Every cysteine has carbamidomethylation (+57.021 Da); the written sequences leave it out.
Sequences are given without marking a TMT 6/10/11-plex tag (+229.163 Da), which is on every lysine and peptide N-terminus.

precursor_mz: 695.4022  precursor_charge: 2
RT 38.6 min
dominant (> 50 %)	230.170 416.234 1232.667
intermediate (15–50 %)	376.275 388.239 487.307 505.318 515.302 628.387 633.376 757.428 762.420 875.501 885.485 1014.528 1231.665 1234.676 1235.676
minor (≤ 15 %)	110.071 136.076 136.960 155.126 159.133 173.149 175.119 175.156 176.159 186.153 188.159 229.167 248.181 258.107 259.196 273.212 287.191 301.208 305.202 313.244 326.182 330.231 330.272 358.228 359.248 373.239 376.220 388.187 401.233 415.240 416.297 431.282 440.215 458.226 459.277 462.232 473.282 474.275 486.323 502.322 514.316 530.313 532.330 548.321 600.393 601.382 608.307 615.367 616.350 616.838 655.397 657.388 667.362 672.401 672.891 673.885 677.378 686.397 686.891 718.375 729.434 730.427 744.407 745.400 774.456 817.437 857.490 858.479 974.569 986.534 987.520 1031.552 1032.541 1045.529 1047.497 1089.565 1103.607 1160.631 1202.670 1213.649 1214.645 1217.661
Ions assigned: y1 376.275; y2 505.318; y3 633.376; y4 762.420; y5 875.501; y6 974.569; y7 1103.607; b1 287.191; b2 416.234; b3 515.302; b4 628.387; b5 757.428; b6 885.485; b7 1014.528; y1-NH3 359.248; y3-H2O 615.367; y3-NH3 616.350; y4-H2O 744.407; y5-H2O 857.490; y5-NH3 858.479; a1 259.196; a2 388.239; a3 487.307; a4 600.393; a5 729.434; a7 986.534; p-H2O²⁺ 686.397; p-NH3²⁺ 686.891; internal EQ 258.107; intact tag 230.170
Interpretation: GEVLEQEK
Reliability: almost certain, 99%
Other candidates: none in contention
Theoretical neutral mass: 1388.7917 Da; Precursor mass error: -1.3 ppm; Intensity explained: 61%; Bonds covered: 7 of 7; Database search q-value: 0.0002; Order not fixed by the main ion series: none
Probable second peptide in the scan: ATGPVMEQAVR, charge 2, m/z 694.38; its peaks: y1 175.119; b3 459.277; y4 473.282; b5 655.397; b10 1213.649

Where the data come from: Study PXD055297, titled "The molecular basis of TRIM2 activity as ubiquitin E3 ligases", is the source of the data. Species in the dataset: Homo sapiens and Mus musculus. Experimental condition: method: TMT isobaric labelling, high pH reversed-phase fractionation, nanoLC-MS/MS DDA; fraction: fraction 7. Proteins were proteolysed with trypsin. Fragment ions were generated by HCD.